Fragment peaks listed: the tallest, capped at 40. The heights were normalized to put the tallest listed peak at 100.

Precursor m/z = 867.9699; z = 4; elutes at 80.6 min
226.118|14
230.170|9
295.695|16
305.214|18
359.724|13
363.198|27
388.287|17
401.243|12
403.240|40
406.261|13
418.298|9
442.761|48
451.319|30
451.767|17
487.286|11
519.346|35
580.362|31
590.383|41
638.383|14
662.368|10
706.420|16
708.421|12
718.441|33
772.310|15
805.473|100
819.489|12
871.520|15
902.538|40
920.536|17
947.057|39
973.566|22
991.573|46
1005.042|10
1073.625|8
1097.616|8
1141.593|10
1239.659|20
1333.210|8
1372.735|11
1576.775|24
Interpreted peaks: y1 at 451.319, y2 at 580.362, y3 at 708.421, y4 at 805.473, y4++ at 403.240, y11 at 1576.775, y12++ at 1005.042, y14++ at 1141.593, y16++ at 1239.659, b1 at 406.261, b2 at 519.346, b3 at 590.383, b4 at 718.441, b5 at 819.489, b6 at 920.536, b7 at 991.573, b12++ at 947.057, b7-H2O at 973.566, internal-PQ at 226.118, internal-SWK[+304.2071] at 706.420, internal-PVSWK[+304.2071] at 902.538, intact tag at 305.214
ID: [+304.2071]-TIAQTTAPVSWK[+304.2071]PQDSSEQPQEK[+304.2071]
Estimated confidence: high, 90%
Mods: a TMTpro tag on the N-terminus, a TMTpro tag on K12 and a TMTpro tag on K23 | Molecular formula: C134[13C]21H249N33[15N]6O49 | Error: -6.1 ppm | Source protein: Supervillin (SVIL, O95425) | Protein's organism: Homo sapiens | Observed mass: 3467.850 Da

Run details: The sample comes from Homo sapiens. Conditions of this sample: strain: GSC456; material: glioblastoma stem cells; health: glioblastoma; fraction: 04. Digestion was done with trypsin. For these measurements the instrument was Orbitrap Fusion Lumos and fragmentation was done by HCD.